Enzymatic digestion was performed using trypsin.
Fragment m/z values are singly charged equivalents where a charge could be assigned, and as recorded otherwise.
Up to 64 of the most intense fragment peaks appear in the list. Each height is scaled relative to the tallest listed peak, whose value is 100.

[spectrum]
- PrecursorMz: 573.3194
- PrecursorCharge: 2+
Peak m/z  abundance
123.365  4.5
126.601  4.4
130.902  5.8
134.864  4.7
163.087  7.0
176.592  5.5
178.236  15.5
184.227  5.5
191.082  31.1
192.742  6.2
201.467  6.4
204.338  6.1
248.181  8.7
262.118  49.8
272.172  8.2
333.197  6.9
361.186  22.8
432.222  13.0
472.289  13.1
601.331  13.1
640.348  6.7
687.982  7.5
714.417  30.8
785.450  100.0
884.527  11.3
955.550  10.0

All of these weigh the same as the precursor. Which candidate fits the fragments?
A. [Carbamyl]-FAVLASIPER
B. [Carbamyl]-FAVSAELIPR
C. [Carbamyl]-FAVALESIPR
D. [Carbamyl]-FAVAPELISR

Candidate C. The number of matched b and y ions is 7 for A, 7 for B, 11 for C and 8 for D.

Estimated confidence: 0.90
What each peak is: y7 at 785.450; b2 at 262.118; b1 at 191.082; y6 at 714.417; b3 at 361.186; y5 at 601.331; y4 at 472.289; b4 at 432.222; y8 at 884.527; y9 at 955.550; y2 at 272.172; a1 at 163.087; a3 at 333.197